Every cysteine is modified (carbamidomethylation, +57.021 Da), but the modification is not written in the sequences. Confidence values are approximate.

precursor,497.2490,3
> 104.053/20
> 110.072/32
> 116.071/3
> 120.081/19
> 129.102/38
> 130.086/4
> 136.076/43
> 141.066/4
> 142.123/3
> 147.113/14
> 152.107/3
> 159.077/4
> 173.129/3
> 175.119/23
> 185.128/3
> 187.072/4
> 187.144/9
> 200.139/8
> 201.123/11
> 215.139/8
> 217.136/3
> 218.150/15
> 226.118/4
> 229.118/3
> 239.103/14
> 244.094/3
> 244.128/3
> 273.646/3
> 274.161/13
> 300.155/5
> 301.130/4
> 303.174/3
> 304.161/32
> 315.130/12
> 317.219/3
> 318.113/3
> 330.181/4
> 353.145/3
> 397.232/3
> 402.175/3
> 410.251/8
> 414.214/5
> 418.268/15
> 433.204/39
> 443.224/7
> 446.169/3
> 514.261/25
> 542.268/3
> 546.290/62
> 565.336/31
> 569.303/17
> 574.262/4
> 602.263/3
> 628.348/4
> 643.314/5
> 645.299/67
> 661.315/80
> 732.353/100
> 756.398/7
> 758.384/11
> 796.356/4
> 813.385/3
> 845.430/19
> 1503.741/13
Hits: {"SLTMLDNNPVTER": "80%"}
Precursor neutral mass: 1488.725 Da
Assignments: 175.119 [y1], 304.161 [y2], 645.299 [y11++], 201.123 [b2], 433.204 [b4], 546.290 [b5], 661.315 [b6], 244.128 [y4-NH3++], 643.314 [b6-H2O], 173.129 [a2], 104.053 [immonium M]

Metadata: Taxonomy: Nematostella vectensis. The protein sample was treated with trypsin for digestion. Acquired on Q Exactive. Peaks come from MaxQuant's processed lists, in which most multiply charged fragments are given as 1+.